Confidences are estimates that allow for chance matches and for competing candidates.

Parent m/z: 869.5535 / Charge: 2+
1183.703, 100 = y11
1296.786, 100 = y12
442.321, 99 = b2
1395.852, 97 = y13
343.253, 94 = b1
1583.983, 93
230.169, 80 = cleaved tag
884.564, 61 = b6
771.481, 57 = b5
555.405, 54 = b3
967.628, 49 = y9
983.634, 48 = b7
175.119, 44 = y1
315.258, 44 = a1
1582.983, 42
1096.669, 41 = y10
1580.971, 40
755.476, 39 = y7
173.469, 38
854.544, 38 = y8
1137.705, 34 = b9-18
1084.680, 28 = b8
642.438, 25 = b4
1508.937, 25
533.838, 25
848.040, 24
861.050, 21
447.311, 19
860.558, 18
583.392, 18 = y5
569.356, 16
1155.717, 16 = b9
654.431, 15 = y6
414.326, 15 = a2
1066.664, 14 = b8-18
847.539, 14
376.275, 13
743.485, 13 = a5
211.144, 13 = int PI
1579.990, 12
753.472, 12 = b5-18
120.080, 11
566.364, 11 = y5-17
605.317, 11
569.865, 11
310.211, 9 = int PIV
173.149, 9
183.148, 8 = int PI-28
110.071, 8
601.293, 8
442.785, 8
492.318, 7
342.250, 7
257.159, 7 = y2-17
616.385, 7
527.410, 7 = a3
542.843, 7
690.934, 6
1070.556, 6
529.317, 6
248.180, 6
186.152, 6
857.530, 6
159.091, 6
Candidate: [+229.1629]-LVLSELVTAPIVVR [99%]
Modified residues: a TMT 6/10/11-plex tag on the N-terminus; Elemental formula: C78[13C]4H145N18[15N]O21; Theoretical neutral mass: 1737.0967 Da; Error: -2.4 ppm; Cleavages seen: 10 of 13; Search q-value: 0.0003; Species: Chaetomium thermophilum; Measured neutral mass: 1737.092 Da

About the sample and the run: In terms of species, the sample is from Thermochaetoides thermophila. Sample conditions: strain: CGMCC 3.17990; material: mycelium; medium: CCM medium; time: 3 days growth; temperature: 30, 50 and 55 °C mixed in one TMT set; fraction: 13. The peptides come from proteins digested with trypsin. Spectra were acquired by HCD fragmentation; the instrument was Q Exactive Plus.